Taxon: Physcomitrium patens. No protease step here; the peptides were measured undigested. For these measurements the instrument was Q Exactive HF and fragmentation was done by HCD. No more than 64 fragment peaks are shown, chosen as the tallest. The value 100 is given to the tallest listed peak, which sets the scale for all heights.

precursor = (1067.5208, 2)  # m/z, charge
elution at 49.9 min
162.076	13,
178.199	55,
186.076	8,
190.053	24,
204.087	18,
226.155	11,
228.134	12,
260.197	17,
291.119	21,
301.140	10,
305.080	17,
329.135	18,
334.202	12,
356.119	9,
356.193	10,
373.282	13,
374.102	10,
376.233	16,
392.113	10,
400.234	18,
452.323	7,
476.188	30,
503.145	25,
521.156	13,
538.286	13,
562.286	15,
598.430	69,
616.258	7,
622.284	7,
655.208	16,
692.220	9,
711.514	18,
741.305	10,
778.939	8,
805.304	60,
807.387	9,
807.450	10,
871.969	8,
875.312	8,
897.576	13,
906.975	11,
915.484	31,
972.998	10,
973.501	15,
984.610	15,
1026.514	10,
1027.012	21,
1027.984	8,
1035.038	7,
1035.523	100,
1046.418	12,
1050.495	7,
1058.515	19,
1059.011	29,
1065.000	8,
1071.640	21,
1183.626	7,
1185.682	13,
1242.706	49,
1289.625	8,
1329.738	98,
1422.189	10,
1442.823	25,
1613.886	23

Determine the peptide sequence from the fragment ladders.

Precursor neutral mass is 2133.027 Da (m/z 1067.5208, charge state 2+).

y ions, from the C-terminus, starting at water plus a proton (19.018):
y2 260.197: +241.179 = perhaps K + L/I (order unknown)
y3 373.282: +113.085 = L/I
y5 598.430: +225.148 = perhaps K + P (order unknown)
y6 711.514: +113.084 = L/I
y? 897.576: +186.062 = perhaps W, or A + D, or E + G (order unknown)
y? 984.610: +87.034 = S
y? 1071.640: +87.030 = S
y? 1185.682: +114.042 = N
y? 1242.706: +57.024 = G
y? 1329.738: +87.032 = S
y? 1442.823: +113.085 = L/I
y? 1613.886: +171.063 = perhaps G + N (order unknown)
Taking the last y ion from MH+ leaves 520.15 = a gap, left open

b series | from N-terminus | start H+ (1.007):
b1 190.053: +189.046 = M(+15.99) with the terminal +42.01
b2 305.080: +115.027 = D
b3 392.113: +87.033 = S
b4 521.156: +129.043 = E
b6 692.220: +171.064 = perhaps G + N (order unknown)
b7 805.304: +113.084 = L/I

From these steps alone: [Acetyl]-M[Oxidation]DSE[171.064 Da]LSGNSS[186.062 Da]L[225.148 Da]L[241.179 Da]. Any L could be I.

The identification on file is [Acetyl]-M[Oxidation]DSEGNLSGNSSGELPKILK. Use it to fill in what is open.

GN weighs 171.064, for the gap of 171.064.
GE weighs 186.064, for the gap of 186.062.
PK weighs 225.148, for the gap of 225.148.
LK weighs 241.179, for the gap of 241.179.
Whole peptide: calculated 2133.026 Da, measured 2133.027.

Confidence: 99%
Identified fragments: 260.197 is y2; 373.282 is y3; 598.430 is y5; 711.514 is y6; 897.576 is y8; 984.610 is y9; 1071.640 is y10; 1185.682 is y11; 1242.706 is y12; 1329.738 is y13; 1442.823 is y14; 778.939 is y15(2+); 1613.886 is y16; 807.450 is y16(2+); 871.969 is y17(2+); 915.484 is y18(2+); 972.998 is y19(2+); 190.053 is b1; 305.080 is b2; 392.113 is b3; 521.156 is b4; 692.220 is b6; 805.304 is b7; 906.975 is y18-NH3(2+); 374.102 is b3-H2O; 503.145 is b4-H2O; 741.305 is b7-CH4SO; 875.312 is b8-NH3; 1035.523 is precursor-CH4SO(2+); 1058.515 is precursor-H2O(2+); 1059.011 is precursor-NH3(2+); 226.155 is PK internal; 228.134 is NL internal; 452.323 is LPKI internal; 973.501 is y19(2+) 13C